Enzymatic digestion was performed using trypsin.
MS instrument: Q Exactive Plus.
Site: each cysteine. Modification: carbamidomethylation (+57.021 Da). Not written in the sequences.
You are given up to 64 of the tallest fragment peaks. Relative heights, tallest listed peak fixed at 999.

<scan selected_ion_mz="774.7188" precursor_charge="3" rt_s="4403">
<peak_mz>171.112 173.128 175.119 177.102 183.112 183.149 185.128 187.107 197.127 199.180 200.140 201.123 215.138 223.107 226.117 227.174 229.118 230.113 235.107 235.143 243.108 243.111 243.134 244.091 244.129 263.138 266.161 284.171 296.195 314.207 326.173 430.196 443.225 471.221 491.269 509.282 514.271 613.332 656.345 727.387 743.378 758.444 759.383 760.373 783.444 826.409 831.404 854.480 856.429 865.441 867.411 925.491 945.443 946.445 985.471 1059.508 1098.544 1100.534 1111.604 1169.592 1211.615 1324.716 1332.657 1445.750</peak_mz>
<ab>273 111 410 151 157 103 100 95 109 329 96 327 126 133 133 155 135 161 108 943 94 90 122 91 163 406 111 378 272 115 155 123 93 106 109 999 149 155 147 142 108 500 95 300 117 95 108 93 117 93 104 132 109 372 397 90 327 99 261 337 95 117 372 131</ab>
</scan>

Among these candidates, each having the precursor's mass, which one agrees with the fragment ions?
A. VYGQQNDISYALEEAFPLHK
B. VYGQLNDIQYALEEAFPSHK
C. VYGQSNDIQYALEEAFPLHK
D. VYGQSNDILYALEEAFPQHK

The answer is D, VYGQSNDILYALEEAFPQHK. The b and y ions that match come to 2 for A, 2 for B, 3 for C and 10 for D.

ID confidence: 99%
Labelled peaks:
509.282	y4
235.143	a2
263.138	b2
985.471	y8
284.171	y2
1332.657	y11
1169.592	y10
656.345	y5
727.387	y6
1445.750	y12
856.429	y7
266.161	y2-H2O
491.269	y4-H2O